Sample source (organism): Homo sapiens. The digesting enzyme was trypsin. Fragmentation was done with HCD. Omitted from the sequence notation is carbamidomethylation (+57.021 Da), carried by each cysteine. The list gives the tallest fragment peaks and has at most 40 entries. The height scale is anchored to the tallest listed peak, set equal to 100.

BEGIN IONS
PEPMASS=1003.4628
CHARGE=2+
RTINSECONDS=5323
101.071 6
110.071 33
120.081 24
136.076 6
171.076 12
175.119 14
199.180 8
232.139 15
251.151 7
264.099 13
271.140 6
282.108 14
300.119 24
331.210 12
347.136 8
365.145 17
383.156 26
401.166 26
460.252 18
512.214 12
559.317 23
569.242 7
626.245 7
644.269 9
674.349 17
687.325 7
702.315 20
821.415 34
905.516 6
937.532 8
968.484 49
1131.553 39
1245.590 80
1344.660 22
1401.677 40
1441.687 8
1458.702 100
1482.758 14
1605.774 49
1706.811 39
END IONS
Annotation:
m/z 175.119: y1 +R
m/z 232.139: y2 +G
m/z 331.210: y3 +V
m/z 460.252: y4 +E
m/z 559.317: y5 +V
m/z 674.349: y6 +D
m/z 821.415: y7 +F
m/z 968.484: y8 +F
m/z 1131.553: y9 +Y
m/z 1245.590: y10 +N
m/z 1344.660: y11 +V
m/z 1401.677: y12 +G
m/z 1458.702: y13 +G
m/z 1605.774: y14 +F
m/z 1706.811: y15 +T
m/z 300.119: b2 +[+42.0106]-EQ
m/z 401.166: b3 +T
m/z 1441.687: y13-NH3
m/z 282.108: b2-H2O
m/z 383.156: b3-H2O
m/z 644.269: b6-H2O
m/z 271.140: int(GVN)
m/z 101.071: immonium Q
m/z 120.081: immonium F
m/z 136.076: immonium Y
Peptide call: [+42.0106]-EQTFGGVNYFFDVEVGR
Est. probability: 99%
Modifications: acetylation on the N-terminus
Chemical formula: C92H128N22O29
Calculated mass: 2004.9218 Da
Error: -5.3 ppm
Matched intensity: 80%
Bonds covered: 15 of 16
Protein match: Cystatin-S (CST4, P01036)
Location: 75-91
Organism: Homo sapiens
Observed mass: 2004.911 Da
Order not shown by the fragments: E1-Q2